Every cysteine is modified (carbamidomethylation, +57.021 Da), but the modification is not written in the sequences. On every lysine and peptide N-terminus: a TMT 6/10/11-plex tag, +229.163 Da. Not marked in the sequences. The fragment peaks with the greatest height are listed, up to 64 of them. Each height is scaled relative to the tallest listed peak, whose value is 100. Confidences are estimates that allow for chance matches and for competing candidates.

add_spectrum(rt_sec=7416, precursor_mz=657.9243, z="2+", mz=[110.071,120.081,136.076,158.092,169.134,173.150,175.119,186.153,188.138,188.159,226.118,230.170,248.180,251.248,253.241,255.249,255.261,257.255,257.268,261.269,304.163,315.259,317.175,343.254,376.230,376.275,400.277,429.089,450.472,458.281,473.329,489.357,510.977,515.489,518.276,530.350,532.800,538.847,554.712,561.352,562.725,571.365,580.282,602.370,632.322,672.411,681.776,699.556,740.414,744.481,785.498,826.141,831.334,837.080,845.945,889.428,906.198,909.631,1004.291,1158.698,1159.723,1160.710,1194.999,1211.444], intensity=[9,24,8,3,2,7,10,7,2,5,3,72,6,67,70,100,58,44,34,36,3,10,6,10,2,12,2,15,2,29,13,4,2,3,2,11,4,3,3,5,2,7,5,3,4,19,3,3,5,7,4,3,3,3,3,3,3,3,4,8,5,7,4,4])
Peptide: LDITIGPK, probability 90%
Mods: only the fixed ones
Precursor error: +1.2 ppm
Intensity explained: 23%
Backbone bonds with an ion: 7 of 7
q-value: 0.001
Neutral mass: 1313.834 Da
Annotated peaks: {"intact tag": 230.170, "b2": 458.281, "b4": 672.411, "y2": 473.329, "y1": 376.275, "y3": 530.350, "a1": 315.259, "b1": 343.254, "b3": 571.365, "y5": 744.481, "b5": 785.498}

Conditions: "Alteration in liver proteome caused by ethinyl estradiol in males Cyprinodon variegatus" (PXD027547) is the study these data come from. The biological source of the sample is Cyprinodon variegatus. Recorded for this sample: run type: fraction series; material: liver; sex: male; TMT mix: 5 ethinyl estradiol 100 ng/L pools and 5 solvent control (DMSO) pools; time: 7 days exposure. Cleavage enzyme: trypsin. The instrument used was LTQ Orbitrap Elite.